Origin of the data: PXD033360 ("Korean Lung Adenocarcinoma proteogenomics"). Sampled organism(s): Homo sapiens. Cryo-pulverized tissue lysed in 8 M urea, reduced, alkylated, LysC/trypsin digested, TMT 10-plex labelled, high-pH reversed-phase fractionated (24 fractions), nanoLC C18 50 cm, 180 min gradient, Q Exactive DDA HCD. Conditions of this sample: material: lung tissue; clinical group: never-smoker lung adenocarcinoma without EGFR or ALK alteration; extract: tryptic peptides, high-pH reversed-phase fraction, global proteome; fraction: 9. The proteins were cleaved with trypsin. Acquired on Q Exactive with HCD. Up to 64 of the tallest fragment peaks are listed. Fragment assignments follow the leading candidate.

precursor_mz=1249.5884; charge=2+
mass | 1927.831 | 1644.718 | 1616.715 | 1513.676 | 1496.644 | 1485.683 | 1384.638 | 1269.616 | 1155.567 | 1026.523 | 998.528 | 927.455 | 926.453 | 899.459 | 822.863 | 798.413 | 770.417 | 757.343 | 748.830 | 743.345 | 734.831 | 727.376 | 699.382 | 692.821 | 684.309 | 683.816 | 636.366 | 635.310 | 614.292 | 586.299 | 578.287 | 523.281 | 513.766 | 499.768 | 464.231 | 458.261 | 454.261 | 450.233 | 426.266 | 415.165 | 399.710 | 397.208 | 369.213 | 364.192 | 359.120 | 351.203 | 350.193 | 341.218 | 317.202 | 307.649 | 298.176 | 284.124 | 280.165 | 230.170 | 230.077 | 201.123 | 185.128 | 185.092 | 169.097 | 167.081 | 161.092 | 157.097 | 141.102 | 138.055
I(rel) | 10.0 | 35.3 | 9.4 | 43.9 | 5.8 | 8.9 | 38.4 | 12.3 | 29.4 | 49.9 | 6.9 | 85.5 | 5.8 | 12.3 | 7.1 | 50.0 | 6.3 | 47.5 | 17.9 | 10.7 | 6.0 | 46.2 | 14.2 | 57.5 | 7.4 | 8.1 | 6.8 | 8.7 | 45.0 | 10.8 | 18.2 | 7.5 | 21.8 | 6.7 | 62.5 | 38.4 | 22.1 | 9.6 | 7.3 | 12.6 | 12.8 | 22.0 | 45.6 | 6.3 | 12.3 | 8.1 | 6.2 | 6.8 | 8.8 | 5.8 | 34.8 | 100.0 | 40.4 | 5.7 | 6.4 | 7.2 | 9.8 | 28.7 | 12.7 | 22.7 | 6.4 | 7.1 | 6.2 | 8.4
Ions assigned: {"y2 +AA": 161.092, "y5 +PSL": 458.261, "b1 +[TMT6plex]-S": 317.202, "b2 +H": 454.261, "b3 +C[Carbamidomethyl]": 614.292, "b4 +I": 727.376, "b5 +A": 798.413, "b6 +E": 927.455, "b7 +V": 1026.523, "b8 +E": 1155.567, "b9 +N": 1269.616, "b10 +D": 1384.638, "b10++": 692.821, "b11 +E": 1513.676, "b11++": 757.343, "b12 +M": 1644.718, "b12++": 822.863, "b15 +PAD": 1927.831, "b10-H2O++": 683.816, "b10-NH3++": 684.309, "b11-NH3": 1496.644, "b11-NH3++": 748.830, "a2": 426.266, "a3": 586.299, "a4": 699.382, "a5": 770.417, "a6": 899.459, "a7": 998.528, "a11": 1485.683, "a12": 1616.715, "int. PA-CO": 141.102, "int. PS-CO": 157.097, "int. PS-H2O": 167.081, "int. PA": 169.097, "int. PS": 185.092, "int. IA": 185.128, "int. SL": 201.123, "int. ND": 230.077, "int. LPS-H2O": 280.165, "int. PAD": 284.124, "int. LPS": 298.176, "int. END": 359.120, "int. PSLA": 369.213, "int. PADL": 397.208, "int. MPAD": 415.165, "intact tag": 230.170}
What it could be:
1. [TMT6plex]-SHC[Carbamidomethyl]IAEVENDEMPADLPSLAA (0.99)
Formula: C102[13C]4H169N26[15N]O38S2
Error: -1.8 ppm
Share of listed intensity explained: 84%
Backbone bonds with an ion: 15 of 20
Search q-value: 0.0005
Organism: Homo sapiens
Observed mass: 2497.162 Da
Order taken from the database: P13-D15, P17-L19